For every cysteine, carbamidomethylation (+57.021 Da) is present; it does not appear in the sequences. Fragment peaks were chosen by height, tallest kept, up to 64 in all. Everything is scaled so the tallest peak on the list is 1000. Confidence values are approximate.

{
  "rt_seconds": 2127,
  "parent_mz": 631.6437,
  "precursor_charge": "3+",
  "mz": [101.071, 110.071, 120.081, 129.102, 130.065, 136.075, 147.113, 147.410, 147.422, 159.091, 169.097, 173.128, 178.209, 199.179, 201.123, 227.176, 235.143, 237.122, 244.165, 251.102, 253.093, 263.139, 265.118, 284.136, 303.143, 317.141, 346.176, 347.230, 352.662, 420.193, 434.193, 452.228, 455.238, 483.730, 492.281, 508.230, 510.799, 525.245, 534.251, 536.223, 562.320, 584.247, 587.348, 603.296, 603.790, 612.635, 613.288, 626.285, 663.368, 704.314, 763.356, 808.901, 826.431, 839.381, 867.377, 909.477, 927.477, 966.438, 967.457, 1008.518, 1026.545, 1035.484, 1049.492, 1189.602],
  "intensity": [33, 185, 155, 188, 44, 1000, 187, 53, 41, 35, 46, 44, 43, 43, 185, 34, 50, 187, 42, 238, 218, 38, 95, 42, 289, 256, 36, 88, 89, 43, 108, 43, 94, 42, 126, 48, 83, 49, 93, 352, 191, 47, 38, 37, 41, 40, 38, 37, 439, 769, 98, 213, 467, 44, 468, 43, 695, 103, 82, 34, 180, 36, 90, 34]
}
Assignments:
136.075: imm Y
704.314: b6
927.477: y8
867.377: b7
826.431: y7
663.368: y6
536.223: b4
317.141: b5++
253.093: b2
562.320: y5
129.102: y1-H2O
147.113: y1
237.122: internal-TY-CO
110.071: imm H
201.123: internal-VT
1026.545: y9
434.193: b7++
966.438: b8
265.118: internal-TY
455.238: y8-H2O++
534.251: b9++
1049.492: b9-H2O
352.662: b6++
347.230: y3
967.457: b8 isotope
235.143: internal-YV-CO
525.245: b9-H2O++
508.230: a4
169.097: internal-PA
839.381: a7
173.128: internal-VT-CO
452.228: internal-PWPA
909.477: y8-H2O
284.136: internal-PW
483.730: b8++
263.139: internal-YV
159.091: imm W
1189.602: y10
101.071: imm Q
Best match: HDPWPAYVTYTSQTVK (confidence 0.99)
Modifications: none; Formula: C88H125N21O26; Theoretical neutral mass: 1891.9105 Da; Precursor error: -0.6 ppm; Measured neutral mass: 1891.909 Da

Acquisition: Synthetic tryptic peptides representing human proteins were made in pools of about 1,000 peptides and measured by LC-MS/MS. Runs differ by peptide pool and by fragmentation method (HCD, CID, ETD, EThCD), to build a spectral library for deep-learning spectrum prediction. Sample conditions: run type: standard; material: synthetic tryptic peptide pool. Fragmentation was carried out by HCD, with Orbitrap Fusion ETD as the instrument. The sample consists of synthetic peptides.